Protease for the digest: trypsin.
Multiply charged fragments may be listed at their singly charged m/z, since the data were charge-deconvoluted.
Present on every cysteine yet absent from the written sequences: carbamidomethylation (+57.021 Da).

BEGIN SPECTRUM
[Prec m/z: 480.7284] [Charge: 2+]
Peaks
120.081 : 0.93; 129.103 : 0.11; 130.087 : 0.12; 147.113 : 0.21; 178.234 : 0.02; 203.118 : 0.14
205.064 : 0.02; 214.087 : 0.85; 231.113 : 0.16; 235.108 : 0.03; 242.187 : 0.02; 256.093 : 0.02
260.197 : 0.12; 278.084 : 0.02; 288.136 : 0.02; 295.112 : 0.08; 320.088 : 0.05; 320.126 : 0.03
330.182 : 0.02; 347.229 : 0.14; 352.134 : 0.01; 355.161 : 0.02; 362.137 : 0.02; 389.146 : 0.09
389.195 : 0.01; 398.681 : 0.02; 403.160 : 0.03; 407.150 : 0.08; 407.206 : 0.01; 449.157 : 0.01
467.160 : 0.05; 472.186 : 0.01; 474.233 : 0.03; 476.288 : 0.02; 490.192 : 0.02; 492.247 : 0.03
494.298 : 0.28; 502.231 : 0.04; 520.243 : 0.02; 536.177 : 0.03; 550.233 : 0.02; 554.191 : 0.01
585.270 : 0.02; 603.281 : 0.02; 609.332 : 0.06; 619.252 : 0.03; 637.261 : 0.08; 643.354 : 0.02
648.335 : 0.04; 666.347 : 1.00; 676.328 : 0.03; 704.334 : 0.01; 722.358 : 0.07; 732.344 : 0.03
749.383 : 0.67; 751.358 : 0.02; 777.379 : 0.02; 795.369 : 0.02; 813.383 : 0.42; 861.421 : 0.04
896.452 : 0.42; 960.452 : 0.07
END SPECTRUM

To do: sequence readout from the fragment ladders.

Taking the precursor at m/z 480.7284 with its charge of 2+, we get a neutral mass of 959.442 Da.

In the y series, reading runs from the C-terminus and begins at water plus a proton (19.018):
y1 147.113: +128.095 = K
y2 260.197: +113.084 = L/I
y3 347.229: +87.032 = S
y4 494.298: +147.069 = F
y5 609.332: +115.034 = D
y6 666.347: +57.015 = G
y7 813.383: +147.036 = M(+15.99)
Spacing between the final y ion and MH+: 147.07 = F

b series, N-terminal residue first, counted from a proton (1.007):
b2 295.112: +294.105 = possibly F + M(+15.99), or M + Y
b3 352.134: +57.022 = G
b4 467.160: +115.026 = D

Matched to FM(+15.99)GDFSLK, 959.442 Da calc. The mass differences alone cannot distinguish L from I.

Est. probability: 99%
Fragment assignments:
120.08	imm F
129.10	y1-H2O
130.09	y1-NH3
147.11	y1
205.06	internal M(+15.99)G
231.11	b2-CH4SO
235.11	internal FS
242.19	y2-H2O
260.20	y2
288.14	b3-CH4SO
295.11	b2
320.13	internal GDF
347.23	y3
352.13	b3
398.68	y7-NH3++
403.16	b4-CH4SO
467.16	b4
476.29	y4-H2O
494.30	y4
550.23	b5-CH4SO
609.33	y5
637.26	b6-CH4SO
648.34	y6-H2O
666.35	y6
749.38	y7-CH4SO
795.37	y7-H2O
813.38	y7
960.45	precursor